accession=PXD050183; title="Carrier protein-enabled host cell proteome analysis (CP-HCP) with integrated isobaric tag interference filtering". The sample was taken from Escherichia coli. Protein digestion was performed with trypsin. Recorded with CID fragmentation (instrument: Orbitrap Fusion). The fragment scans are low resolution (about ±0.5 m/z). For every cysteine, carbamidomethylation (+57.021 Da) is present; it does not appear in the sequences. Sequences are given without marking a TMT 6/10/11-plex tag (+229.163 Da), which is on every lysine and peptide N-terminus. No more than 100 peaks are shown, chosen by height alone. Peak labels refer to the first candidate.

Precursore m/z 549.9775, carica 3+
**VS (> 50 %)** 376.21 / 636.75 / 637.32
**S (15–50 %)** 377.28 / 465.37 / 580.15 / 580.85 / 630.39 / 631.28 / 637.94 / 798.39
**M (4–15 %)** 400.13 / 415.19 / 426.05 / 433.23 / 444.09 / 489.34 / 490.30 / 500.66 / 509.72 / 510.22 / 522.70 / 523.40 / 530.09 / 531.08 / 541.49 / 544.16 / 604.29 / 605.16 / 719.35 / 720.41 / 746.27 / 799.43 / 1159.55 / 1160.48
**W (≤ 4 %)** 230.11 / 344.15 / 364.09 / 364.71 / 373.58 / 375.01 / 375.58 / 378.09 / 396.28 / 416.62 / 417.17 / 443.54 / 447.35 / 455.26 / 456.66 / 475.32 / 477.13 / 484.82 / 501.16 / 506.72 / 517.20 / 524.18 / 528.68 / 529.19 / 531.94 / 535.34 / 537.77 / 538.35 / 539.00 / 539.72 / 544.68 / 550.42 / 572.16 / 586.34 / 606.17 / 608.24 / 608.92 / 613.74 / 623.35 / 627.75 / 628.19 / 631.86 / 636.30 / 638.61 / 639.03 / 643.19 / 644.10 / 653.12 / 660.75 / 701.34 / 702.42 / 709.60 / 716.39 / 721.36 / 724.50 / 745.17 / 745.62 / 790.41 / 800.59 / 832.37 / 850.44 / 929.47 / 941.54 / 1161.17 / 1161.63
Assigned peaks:
- 376.21: y1
- 489.34: y2
- 604.29: y3
- 719.35: y4
- 850.44: y5
- 509.72: y7(2+)
- 517.20: b3
- 630.39: b4
- 798.39: b6
- 400.13: b6(2+)
- 929.47: b7
- 465.37: b7(2+)
- 522.70: b8(2+)
- 1159.55: b9
- 580.15: b9(2+)
- 637.32: b10(2+)
- 586.34: y3-H2O
- 701.34: y4-H2O
- 377.28: y1 13C
- 605.16: y3 13C
- 702.42: y4-H2O 13C
- 720.41: y4 13C
Match: SAELPAMDDLK
Confidence: 0.99
Also possible: none
Mods: only the fixed ones
Elemental formula: C66[13C]8H124N14[15N]2O23S
Matched intensity: 51%
Bond coverage: 7 of 10
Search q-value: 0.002
Protein match: Universal stress protein F (uspF, P0A4P7)
Protein positions: 55-65
Taxon: Escherichia coli
Specificity: one end was not made by the enzyme